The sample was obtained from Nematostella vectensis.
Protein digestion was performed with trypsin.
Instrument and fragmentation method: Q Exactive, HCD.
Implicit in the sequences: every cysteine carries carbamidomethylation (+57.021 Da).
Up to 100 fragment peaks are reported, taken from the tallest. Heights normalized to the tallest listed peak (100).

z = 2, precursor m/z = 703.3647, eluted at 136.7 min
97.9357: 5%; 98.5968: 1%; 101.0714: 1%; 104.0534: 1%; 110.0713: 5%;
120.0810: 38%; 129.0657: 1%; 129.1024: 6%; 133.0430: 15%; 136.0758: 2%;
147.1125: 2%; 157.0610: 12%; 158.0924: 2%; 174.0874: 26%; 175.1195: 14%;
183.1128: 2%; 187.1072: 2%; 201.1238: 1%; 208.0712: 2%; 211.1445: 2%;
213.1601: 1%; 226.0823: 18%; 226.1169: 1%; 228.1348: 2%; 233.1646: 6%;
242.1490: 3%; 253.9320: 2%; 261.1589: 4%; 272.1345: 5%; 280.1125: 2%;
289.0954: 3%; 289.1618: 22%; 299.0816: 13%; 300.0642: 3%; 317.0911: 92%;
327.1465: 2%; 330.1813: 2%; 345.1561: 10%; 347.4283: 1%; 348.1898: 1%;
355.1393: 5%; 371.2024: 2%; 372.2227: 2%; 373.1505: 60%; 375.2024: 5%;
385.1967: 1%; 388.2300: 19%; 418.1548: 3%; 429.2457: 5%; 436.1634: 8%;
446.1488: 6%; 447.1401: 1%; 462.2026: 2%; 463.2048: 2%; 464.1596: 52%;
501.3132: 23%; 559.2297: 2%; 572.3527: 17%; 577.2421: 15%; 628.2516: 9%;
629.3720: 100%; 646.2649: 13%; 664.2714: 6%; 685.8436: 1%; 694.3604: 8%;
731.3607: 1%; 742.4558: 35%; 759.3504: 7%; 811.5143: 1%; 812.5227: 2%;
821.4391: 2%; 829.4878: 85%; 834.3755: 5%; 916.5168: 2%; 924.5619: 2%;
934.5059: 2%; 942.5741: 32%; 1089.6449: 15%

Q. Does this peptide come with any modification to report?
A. Yes, it bears formylation on the N-terminus.

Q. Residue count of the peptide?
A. 12 amino acid residues.

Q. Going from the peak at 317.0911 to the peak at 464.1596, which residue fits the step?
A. With a residue mass of 147.0684, phenylalanine (F) matches the gap of 147.0685.

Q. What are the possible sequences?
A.
1) [Formyl]-QCFLSLGALVNR (90%)

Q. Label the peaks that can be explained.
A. 101.07 -> immonium Q, 120.08 -> immonium F, 129.07 -> a1, 133.04 -> immonium C(cam), 157.06 -> b1, 158.09 -> y1-NH3, 175.12 -> y1, 183.11 -> int. LS-H2O, 201.12 -> int. LS, 213.16 -> int. LV, 233.16 -> int. FL-CO, 242.15 -> int. LGA, 261.16 -> int. FL, 272.13 -> y2-NH3, 289.10 -> a2, 289.16 -> y2, 299.08 -> b2-H2O, 300.06 -> b2-NH3, 317.09 -> b2, 330.18 -> int. FLS-H2O, 348.19 -> int. FLS, 371.20 -> y3-NH3, 388.23 -> y3, 436.16 -> a3, 446.15 -> b3-H2O, 464.16 -> b3, 501.31 -> y4, 559.23 -> b4-H2O, 572.35 -> y5, 577.24 -> b4, 629.37 -> y6, 646.26 -> b5-H2O, 664.27 -> b5, 694.36 -> prec-H2O++, 742.46 -> y7, 759.35 -> b6-H2O, 829.49 -> y8, 834.38 -> b7, 924.56 -> y9-H2O, 942.57 -> y9, 1089.64 -> y10

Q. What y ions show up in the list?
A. y1, y2, y3, y4, y5, y6, y7, y8, y9 and y10.